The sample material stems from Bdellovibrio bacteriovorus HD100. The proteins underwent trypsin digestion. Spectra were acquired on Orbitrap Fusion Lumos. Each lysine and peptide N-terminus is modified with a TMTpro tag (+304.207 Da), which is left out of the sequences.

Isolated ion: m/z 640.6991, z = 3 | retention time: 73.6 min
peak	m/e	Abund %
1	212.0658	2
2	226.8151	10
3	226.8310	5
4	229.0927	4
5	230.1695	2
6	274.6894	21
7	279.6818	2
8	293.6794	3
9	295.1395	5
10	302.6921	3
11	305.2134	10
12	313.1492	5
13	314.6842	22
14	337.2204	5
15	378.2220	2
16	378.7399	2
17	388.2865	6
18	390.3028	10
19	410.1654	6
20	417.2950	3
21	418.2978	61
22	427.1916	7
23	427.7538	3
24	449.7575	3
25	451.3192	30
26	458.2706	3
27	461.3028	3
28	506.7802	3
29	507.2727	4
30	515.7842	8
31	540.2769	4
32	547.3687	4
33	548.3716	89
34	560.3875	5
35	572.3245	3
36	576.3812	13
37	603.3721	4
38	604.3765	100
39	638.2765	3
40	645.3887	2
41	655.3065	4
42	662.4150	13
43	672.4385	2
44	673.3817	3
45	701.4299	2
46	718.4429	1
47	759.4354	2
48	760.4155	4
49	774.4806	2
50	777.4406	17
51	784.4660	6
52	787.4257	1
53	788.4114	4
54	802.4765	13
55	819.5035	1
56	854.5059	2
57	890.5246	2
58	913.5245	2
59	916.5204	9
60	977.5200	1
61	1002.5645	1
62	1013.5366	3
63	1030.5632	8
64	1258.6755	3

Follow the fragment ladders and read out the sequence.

At charge 3+, a precursor m/z of 640.6991 gives a neutral mass of 1919.075 Da.

Reading from the C-terminal end, the y series starts at water plus a proton (19.018):
y1 451.3192: +432.3014 = K(+304.21)
y2 548.3716: +97.0524 = P
y3 662.4150: +114.0434 = N
y4 777.4406: +115.0256 = D
y5 890.5246: +113.0840 = L/I
Gap between the last y ion and the whole peptide (MH+): 1029.56 = a gap of unknown composition

b series (read from the N-terminus; start 1.007, a proton):
b1 418.2978: +417.2905 = L/I with the terminal +304.21
b2 604.3765: +186.0787 = W
b3 701.4299: +97.0534 = P
b4 802.4765: +101.0466 = T
b5 916.5204: +114.0439 = N
b6 1030.5632: +114.0428 = N
b8 1258.6755: +228.1123 = perhaps D + L/I, or E + V, or M + P (order unknown)
Delta (MH+ - H2O - last b): 643.40 = a gap of unknown composition

Assigned peptide LWPTNNLDNPK, theoretical mass 1919.076 Da. The mass differences alone cannot distinguish L from I.

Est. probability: 0.99
Ion assignments:
m/z 604.3765: b2
m/z 548.3716: y2
m/z 418.2978: b1
m/z 451.3192: y1
m/z 274.6894: y2 2+
m/z 777.4406: y4
m/z 662.4150: y3
m/z 576.3812: a2
m/z 802.4765: b4
m/z 305.2134: tag ion
m/z 390.3028: a1
m/z 916.5204: b5
m/z 1030.5632: b6
m/z 427.1916: int(PTNN)
m/z 784.4660: b4-H2O
m/z 295.1395: int(PTN-H2O)
m/z 313.1492: int(PTN)
m/z 760.4155: y4-NH3
m/z 540.2769: int(PTNNL)
m/z 229.0927: int(NN)
m/z 655.3065: int(PTNNLD)
m/z 1013.5366: b6-NH3
m/z 1258.6755: b8
m/z 645.3887: y3-NH3
m/z 890.5246: y5
m/z 759.4354: y4-H2O
m/z 701.4299: b3
m/z 774.4806: a4
m/z 1002.5645: a6